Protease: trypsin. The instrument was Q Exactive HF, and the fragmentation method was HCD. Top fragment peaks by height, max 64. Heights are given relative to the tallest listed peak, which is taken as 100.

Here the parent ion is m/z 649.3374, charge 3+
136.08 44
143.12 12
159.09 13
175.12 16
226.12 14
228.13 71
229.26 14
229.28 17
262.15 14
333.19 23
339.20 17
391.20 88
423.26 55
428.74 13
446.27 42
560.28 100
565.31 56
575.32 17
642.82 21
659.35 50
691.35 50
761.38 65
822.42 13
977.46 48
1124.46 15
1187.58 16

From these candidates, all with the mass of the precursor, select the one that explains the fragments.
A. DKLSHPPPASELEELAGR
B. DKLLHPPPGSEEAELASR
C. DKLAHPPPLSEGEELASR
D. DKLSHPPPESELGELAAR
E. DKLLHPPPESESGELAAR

Best fit: C

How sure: 0.99
Labelled peaks: {"y1": 175.12, "b2-18": 226.12, "y2": 262.15, "y3": 333.19, "b3-18": 339.20, "b8^2": 428.74, "y4": 446.27, "b5": 565.31, "y5": 575.32, "y12^2": 642.82, "y13^2": 691.35, "y7": 761.38, "y9": 977.46, "y11": 1187.58}